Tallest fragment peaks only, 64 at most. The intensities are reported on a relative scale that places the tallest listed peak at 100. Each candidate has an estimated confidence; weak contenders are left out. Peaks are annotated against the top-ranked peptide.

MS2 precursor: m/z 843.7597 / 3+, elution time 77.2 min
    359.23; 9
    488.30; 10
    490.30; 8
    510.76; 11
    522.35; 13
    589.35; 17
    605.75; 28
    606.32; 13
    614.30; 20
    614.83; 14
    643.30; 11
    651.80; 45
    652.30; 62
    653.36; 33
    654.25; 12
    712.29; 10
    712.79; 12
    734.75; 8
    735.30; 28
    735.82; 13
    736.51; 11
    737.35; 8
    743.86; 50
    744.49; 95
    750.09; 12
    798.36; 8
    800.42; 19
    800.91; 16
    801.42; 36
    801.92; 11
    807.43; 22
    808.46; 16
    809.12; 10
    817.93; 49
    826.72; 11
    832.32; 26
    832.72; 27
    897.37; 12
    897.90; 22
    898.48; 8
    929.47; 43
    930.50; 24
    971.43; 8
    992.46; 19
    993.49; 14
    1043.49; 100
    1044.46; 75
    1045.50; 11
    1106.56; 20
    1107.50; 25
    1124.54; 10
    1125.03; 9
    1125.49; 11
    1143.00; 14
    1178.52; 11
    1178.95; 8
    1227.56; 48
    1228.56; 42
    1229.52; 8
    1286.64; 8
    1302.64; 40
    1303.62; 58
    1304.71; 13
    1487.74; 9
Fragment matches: y3 = 359.23, y4 = 488.30, y5 = 589.35, y7 = 807.43, y9 = 992.46, y10 = 1106.56, y12 = 1302.64, y12++ = 652.30, y14++ = 743.86, y15++ = 800.91, b2 = 490.30, b4 = 800.42, b5 = 929.47, b6 = 1043.49, b8 = 1227.56, b10++ = 712.29, b12++ = 798.36, b14++ = 897.90, b15++ = 971.43, b19++ = 1178.52, y14-H2O++ = 734.75, b5 isotope = 930.50, y9 isotope = 993.49, b6 isotope = 1044.46, b8 isotope = 1228.56
Interpretation: [TMTpro]-GQYFENPSPVNGQAFTEIAR
Posterior probability: 0.99
PTMs: a TMTpro tag on the N-terminus
Calculated monoisotopic mass: 2528.2620 Da
Precursor error: -1.9 ppm
Share of listed intensity explained: 48%
Bonds covered: 14 of 19
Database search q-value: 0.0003
From protein: Aldehyde dehydrogenase (KY5_0560, A0A291Q245)
Organism: Streptomyces formicae
Residues the ladder does not order: G1-Q2, Y3-F4, P7-S8, P9-V10, I18-A19

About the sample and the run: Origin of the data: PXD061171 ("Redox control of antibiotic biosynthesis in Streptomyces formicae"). The sample under study is from Streptomyces formicae. Experimental condition: material: whole-cell biomass; medium: SFM agar; time: 5 days growth. The protease used was trypsin. Fragmentation: CID; instrument: Orbitrap Eclipse. MS2 resolution: low (0.5 m/z tolerance).